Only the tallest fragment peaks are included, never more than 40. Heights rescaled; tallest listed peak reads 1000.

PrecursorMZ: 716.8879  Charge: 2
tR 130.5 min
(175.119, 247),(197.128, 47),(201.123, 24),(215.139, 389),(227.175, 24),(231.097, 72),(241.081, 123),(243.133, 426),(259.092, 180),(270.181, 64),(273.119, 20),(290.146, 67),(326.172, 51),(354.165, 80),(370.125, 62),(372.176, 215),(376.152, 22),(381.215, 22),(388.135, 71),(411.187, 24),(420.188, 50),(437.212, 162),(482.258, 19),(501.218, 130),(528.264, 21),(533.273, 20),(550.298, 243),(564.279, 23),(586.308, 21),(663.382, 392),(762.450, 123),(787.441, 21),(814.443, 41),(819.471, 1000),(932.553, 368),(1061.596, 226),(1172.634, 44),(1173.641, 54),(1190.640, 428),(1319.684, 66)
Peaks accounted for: 175.119 [y(1)] | 290.146 [y(2)] | 437.212 [y(3)] | 550.298 [y(4)] | 663.382 [y(5)] | 762.450 [y(6)] | 819.471 [y(7)] | 932.553 [y(8)] | 1061.596 [y(9)] | 1190.640 [y(10)] | 1319.684 [y(11)] | 243.133 [b(2)] | 372.176 [b(3)] | 501.218 [b(4)] | 273.119 [y(2)-NH3] | 420.188 [y(3)-NH3] | 533.273 [y(4)-NH3] | 1172.634 [y(10)-H2O] | 354.165 [b(3)-H2O] | 215.139 [a(2)] | 227.175 [internal IL] | 231.097 [internal EE-CO] | 241.081 [internal EE-H2O] | 259.092 [internal EE] | 270.181 [internal LGV] | 370.125 [internal EEE-H2O] | 388.135 [internal EEE] | 1173.641 [y(10)-H2O isotope]
Ranking:
#1 LEEELGVILFDR (99%)
Molecular formula: C65H105N15O21
Theoretical neutral mass: 1431.7609 Da
Error: +0.2 ppm
Matched intensity: 94%
Protein match: DNA-binding transcriptional regulator OxyR (B9G79_06215, A0A1Z3N6W4)
Location: 39-50
Measured neutral mass: 1431.761 Da

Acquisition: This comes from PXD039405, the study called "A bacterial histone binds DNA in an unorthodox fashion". The protein sample was treated with trypsin for digestion. Fragmentation method: HCD.